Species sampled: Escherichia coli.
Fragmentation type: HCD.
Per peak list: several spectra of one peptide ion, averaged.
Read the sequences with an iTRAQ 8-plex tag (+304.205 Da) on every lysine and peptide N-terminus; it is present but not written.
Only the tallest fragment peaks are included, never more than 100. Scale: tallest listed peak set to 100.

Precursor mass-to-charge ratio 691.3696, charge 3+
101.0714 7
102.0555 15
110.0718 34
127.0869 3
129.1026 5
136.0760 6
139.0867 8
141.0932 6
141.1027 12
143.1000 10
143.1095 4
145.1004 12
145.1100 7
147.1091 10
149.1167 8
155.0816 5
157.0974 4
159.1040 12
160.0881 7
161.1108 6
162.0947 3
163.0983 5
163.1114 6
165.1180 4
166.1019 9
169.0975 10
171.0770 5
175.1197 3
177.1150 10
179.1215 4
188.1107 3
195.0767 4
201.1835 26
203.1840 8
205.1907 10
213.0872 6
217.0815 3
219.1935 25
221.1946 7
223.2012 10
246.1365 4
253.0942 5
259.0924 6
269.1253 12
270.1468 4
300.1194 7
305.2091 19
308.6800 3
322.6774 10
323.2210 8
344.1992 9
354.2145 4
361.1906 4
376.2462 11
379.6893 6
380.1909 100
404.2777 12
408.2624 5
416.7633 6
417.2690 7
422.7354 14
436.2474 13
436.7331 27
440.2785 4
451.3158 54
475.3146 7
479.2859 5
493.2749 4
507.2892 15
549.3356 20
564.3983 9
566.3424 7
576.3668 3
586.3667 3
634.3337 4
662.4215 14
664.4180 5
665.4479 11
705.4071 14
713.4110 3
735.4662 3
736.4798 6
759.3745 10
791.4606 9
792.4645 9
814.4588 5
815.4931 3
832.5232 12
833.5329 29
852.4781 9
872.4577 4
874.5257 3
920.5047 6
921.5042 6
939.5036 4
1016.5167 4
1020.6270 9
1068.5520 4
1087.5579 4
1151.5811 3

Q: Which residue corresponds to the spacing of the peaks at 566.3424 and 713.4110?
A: The observed gap, 147.0686, agrees with the residue mass of phenylalanine (F), 147.0684.

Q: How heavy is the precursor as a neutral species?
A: Applying (m/z − 1.00728) × 3 yields 2071.087 Da.

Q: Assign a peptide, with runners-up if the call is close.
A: AMHDIIASDTFDK [secure, 99%]

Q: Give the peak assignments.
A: 110.0718 -> Imm-H; 305.2091 -> tag ion; 322.6774 -> b3++; 376.2462 -> b1; 380.1909 -> b4++; 436.7331 -> b5++; 451.3158 -> y1; 493.2749 -> b6++; 507.2892 -> b2; 566.3424 -> y2; 713.4110 -> y3; 759.3745 -> b4; 814.4588 -> y4; 872.4577 -> b5; 1016.5167 -> y6; 1087.5579 -> y7

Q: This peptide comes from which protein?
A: Periplasmic chaperone Spy (spy, P77754), residues 86 to 98.

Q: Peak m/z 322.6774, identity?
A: m/z 322.6774: b3++, the first 3 residues (AMH), charge 2+.